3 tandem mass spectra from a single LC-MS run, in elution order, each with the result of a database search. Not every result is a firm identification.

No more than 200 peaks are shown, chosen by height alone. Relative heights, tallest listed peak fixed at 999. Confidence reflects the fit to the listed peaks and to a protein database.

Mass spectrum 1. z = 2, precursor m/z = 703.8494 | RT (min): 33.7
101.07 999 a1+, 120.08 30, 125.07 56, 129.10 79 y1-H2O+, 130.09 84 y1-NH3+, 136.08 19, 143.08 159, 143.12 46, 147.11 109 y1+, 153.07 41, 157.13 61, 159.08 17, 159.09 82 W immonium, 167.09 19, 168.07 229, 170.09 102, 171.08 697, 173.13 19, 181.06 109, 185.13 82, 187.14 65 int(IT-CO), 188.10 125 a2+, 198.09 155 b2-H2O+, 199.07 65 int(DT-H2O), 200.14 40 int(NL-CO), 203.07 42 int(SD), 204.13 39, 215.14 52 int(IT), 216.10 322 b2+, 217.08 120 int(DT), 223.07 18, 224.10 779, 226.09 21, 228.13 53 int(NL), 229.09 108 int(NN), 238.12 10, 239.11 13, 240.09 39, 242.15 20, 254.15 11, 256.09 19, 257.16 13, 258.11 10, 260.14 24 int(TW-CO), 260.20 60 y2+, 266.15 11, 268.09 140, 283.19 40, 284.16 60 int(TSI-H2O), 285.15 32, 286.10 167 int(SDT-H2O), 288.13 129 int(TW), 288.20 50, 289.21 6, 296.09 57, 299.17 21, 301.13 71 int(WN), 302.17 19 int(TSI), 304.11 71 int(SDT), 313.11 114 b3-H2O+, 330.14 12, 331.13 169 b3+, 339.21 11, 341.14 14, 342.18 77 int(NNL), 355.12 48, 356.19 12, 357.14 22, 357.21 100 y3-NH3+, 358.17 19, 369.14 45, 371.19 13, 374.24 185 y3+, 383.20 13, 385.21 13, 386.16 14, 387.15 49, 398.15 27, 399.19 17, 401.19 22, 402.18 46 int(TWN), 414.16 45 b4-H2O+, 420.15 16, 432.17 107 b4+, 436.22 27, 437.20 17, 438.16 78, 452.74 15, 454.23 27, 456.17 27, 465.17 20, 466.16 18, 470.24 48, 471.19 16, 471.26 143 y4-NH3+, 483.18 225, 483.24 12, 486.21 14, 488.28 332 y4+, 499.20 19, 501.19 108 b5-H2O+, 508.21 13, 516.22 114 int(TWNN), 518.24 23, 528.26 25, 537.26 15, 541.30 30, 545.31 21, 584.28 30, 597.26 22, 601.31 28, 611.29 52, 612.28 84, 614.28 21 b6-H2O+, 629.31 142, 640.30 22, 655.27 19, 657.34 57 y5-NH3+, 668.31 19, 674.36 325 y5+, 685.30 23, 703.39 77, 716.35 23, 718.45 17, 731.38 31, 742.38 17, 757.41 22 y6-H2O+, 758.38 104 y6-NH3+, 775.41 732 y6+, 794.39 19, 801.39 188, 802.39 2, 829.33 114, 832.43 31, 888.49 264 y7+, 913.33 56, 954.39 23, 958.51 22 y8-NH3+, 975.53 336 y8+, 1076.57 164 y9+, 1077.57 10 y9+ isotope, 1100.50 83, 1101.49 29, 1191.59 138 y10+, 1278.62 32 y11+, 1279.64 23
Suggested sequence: [+57.0215]-ASDTSITWNNLK, probability 85%

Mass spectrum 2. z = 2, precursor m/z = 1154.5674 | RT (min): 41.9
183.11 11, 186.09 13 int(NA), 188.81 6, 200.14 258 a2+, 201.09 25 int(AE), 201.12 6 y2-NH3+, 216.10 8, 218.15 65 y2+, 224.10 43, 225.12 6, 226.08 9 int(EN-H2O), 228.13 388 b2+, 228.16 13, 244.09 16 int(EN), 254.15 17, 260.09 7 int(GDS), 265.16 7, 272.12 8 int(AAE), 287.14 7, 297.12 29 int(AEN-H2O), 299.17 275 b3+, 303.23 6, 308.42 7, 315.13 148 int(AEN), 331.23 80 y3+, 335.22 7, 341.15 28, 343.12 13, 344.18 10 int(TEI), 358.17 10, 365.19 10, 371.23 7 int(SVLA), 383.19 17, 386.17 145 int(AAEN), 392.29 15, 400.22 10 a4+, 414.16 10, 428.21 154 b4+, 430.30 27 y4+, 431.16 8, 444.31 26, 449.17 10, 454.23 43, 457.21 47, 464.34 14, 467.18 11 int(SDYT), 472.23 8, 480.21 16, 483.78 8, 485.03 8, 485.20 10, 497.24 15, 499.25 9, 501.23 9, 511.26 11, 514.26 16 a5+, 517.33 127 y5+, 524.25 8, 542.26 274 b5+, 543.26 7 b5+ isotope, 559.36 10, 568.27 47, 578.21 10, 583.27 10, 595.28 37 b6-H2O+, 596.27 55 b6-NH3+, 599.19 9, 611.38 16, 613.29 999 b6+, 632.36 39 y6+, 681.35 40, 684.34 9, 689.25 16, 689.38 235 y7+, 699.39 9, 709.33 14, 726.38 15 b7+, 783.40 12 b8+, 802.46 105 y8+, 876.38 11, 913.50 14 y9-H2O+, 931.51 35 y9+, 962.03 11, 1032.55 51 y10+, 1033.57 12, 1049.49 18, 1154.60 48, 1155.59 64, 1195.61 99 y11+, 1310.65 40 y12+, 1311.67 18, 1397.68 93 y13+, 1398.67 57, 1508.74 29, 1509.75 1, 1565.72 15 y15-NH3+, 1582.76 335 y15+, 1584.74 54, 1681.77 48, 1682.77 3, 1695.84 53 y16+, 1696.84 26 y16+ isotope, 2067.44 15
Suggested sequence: [+57.0215]-VAAENAIGQSDYTEIGDSVLAK, probability 75%

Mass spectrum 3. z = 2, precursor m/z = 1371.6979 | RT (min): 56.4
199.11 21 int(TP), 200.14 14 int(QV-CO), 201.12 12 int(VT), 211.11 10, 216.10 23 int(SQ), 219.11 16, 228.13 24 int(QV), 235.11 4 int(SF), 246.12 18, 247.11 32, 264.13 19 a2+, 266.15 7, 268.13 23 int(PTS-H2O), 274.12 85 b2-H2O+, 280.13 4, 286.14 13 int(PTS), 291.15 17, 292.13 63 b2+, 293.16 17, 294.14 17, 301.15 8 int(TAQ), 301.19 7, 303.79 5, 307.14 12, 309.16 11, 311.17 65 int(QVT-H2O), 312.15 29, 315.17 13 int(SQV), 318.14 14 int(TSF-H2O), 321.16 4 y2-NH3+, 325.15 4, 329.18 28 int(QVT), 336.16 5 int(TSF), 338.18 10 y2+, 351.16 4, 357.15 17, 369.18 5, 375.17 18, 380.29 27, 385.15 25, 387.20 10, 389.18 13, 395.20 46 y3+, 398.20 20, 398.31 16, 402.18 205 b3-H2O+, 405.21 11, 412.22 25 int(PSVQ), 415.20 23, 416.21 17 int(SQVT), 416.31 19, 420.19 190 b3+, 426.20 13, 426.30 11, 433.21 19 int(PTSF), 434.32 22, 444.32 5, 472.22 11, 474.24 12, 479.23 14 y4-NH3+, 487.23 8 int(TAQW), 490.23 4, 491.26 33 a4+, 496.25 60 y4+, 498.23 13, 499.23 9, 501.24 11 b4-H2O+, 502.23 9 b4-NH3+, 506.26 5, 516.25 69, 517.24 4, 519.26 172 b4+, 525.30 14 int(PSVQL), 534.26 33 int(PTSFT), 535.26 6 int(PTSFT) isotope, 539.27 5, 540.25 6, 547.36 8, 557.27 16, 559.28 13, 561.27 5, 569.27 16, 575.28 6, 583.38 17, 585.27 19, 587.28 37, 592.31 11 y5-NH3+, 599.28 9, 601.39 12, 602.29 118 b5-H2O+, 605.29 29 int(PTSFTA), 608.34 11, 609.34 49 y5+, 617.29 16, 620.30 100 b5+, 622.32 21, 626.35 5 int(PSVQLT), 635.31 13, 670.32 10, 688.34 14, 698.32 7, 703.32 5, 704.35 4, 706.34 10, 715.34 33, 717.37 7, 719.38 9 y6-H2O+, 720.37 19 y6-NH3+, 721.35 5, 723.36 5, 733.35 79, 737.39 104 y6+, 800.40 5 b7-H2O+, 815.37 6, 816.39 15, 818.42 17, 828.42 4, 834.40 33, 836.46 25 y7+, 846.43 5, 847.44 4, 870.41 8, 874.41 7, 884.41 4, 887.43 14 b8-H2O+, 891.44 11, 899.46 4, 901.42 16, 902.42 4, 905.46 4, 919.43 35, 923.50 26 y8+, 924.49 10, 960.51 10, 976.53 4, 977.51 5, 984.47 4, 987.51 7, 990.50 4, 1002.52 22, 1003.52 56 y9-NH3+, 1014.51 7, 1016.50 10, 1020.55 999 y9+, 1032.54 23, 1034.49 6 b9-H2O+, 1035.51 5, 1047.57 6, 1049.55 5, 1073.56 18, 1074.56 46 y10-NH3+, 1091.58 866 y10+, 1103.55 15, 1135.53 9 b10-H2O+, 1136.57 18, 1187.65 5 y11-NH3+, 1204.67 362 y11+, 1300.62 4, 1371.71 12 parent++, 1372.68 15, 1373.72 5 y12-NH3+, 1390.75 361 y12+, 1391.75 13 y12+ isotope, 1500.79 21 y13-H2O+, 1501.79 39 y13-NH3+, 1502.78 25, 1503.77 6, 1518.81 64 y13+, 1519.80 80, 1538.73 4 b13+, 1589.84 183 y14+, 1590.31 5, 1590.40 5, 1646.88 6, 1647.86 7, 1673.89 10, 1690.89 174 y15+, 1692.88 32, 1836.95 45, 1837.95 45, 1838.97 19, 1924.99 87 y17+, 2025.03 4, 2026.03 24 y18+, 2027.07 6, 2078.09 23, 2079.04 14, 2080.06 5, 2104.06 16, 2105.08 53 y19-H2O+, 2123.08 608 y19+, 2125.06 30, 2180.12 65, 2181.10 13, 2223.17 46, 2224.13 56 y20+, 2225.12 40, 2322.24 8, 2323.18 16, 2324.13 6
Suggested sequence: [+57.0215]-FSQVTPTSFTAQWIAPSVQLTGYR, probability 75%

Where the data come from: The sample under study is from Mus musculus. The sample: strain: C57BL/6; material: knee joint cartilage; health: osteoarthritis (anterior cruciate ligament transection). Enzymatic digestion was performed using trypsin. Mass spectrometer: Q Exactive HF.